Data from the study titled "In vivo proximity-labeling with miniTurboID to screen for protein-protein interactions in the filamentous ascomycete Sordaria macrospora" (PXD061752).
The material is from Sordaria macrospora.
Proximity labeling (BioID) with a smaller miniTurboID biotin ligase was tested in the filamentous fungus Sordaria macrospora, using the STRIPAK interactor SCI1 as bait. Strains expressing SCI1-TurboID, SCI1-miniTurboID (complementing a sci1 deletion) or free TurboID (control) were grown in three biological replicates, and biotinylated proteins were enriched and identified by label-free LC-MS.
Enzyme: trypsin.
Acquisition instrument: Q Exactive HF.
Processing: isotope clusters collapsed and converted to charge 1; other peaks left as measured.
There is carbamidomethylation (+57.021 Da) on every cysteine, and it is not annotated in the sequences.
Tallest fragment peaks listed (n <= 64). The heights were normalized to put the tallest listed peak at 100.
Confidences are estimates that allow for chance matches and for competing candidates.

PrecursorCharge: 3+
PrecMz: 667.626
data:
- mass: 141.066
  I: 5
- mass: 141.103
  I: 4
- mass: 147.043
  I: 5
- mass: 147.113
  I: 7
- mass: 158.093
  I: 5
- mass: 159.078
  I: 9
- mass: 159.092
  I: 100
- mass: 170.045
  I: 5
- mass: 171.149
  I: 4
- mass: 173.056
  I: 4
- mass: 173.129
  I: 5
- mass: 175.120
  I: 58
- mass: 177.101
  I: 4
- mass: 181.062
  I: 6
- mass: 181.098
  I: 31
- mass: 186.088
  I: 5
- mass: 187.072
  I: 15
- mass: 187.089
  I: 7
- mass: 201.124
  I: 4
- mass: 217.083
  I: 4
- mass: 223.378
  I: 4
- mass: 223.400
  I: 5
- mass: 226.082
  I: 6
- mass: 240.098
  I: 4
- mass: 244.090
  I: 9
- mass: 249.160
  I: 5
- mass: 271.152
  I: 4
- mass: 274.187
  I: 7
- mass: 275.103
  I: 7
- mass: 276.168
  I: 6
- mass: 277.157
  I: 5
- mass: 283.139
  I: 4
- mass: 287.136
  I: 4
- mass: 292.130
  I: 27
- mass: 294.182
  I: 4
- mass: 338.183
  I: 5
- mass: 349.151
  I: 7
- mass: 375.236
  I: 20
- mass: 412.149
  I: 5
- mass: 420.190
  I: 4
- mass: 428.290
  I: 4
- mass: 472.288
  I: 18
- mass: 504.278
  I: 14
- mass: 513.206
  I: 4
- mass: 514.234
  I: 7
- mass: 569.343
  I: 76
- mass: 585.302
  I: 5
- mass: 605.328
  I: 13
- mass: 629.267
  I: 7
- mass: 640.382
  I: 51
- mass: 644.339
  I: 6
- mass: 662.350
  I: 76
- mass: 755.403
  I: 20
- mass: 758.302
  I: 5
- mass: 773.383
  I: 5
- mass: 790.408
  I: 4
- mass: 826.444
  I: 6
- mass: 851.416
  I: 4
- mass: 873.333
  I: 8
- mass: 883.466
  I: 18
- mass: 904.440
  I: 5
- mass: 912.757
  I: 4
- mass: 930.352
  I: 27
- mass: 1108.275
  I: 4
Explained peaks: 175.120: y(1) | 274.187: y(2) | 375.236: y(3) | 504.278: y(4) | 605.328: y(5) | 662.350: y(6) | 790.408: y(7) | 292.130: b(2) | 349.151: b(3) | 420.190: b(4) | 158.093: y(1)-NH3 | 644.339: y(6)-H2O | 773.383: y(7)-NH3 | 275.103: b(2)-NH3 | 287.136: int. QGT
Interpretation: YQGADGFGEGDNQGTETVR (confident)
Modified residues: none
Molecular formula: C82H121N25O34
Bond coverage: 10 of 18
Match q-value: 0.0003
Species: Sordaria macrospora
Observed mass: 1999.856 Da
Order not fixed by the main ion series: Y1-Q2, D5-N12